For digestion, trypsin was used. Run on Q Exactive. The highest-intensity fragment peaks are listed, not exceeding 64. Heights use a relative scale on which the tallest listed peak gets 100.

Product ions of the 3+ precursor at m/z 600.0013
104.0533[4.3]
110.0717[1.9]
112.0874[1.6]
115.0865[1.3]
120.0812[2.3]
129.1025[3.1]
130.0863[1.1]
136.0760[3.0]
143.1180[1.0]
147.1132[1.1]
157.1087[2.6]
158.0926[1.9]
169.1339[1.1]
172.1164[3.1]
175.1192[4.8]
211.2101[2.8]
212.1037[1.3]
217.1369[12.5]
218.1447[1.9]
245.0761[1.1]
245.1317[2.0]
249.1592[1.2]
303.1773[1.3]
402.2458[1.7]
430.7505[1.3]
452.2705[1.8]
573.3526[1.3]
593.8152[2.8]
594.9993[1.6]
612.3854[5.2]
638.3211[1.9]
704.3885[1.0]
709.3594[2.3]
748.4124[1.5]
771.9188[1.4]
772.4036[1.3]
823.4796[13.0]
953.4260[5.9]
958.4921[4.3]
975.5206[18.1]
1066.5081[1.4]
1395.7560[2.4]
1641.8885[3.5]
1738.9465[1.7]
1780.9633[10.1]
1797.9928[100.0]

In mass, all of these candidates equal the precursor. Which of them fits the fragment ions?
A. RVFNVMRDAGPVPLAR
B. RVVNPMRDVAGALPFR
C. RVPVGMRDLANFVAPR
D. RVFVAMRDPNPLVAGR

Selected: D, RVFVAMRDPNPLVAGR. In terms of matched b and y ions, the counts are 4 for A, 3 for B, 3 for C and 14 for D.

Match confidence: 99%
Annotated peaks: y1 175.1192, y3 303.1773, y4 402.2458, y6 612.3854, y8 823.4796, y13 1395.7560, y14++ 771.9188, y15 1641.8885, b5 573.3526, b6 704.3885, b7++ 430.7505, b8 975.5206, b10++ 593.8152, b13++ 748.4124, y1-H2O 157.1087, y1-NH3 158.0926, b8-NH3 958.4921, prec 1797.9928, imm M 104.0533, imm R-NH3 112.0874, imm F 120.0812